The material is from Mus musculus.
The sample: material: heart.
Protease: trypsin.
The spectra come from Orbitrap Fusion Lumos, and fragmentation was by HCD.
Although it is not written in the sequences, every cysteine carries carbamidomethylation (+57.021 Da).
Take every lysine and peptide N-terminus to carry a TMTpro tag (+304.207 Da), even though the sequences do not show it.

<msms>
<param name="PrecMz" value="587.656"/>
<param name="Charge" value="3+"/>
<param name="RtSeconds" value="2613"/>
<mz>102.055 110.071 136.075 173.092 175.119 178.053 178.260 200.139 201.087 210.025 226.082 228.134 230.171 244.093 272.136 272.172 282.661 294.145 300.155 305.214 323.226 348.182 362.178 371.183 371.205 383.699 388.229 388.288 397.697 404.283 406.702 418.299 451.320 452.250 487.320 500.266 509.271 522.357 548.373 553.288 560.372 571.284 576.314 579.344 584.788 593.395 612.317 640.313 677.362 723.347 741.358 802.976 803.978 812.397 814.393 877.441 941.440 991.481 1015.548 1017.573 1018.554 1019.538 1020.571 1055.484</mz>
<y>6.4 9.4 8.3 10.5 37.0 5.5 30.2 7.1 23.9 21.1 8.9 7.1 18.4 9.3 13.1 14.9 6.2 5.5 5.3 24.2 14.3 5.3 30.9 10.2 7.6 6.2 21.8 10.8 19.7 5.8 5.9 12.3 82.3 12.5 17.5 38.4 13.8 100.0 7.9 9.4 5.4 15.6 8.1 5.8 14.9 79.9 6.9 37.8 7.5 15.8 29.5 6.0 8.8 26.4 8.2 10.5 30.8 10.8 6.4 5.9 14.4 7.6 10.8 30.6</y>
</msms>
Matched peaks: y1+ +K 451.320; y2+ +A 522.357; y3+ +A 593.395; b1+ +M(+15.99) 452.250; b2+ +G 509.271; b3+ +M 640.313; b4+ +T 741.358; b5+ +A 812.397; b6+ +E 941.440; b7+ +N 1055.484; b3-CH4SO+ 576.314; b4-CH4SO+ 677.362; b4-H2O+ 723.347; b6-CH4SO+ 877.441; b7-CH4SO+ 991.481; a3+ 612.317; internal TA 173.092; internal NL-CO 200.139; internal AE 201.087; internal EN-H2O 226.082; internal NL 228.134; internal EN 244.093; imm E 102.055; intact tag 305.214
Assignment: M(+15.99)GMTAENLAAK (99%)
PTMs: oxidation on M1
Elemental formula: C62[13C]14H131N15[15N]4O23S2
Calculated monoisotopic mass: 1759.9458 Da
Explained intensity: 54%
Cleavages seen: 10 of 10
Protein: 3-ketoacyl-CoA thiolase, mitochondrial (Acaa2, Q8BWT1)
Neutral mass: 1759.946 Da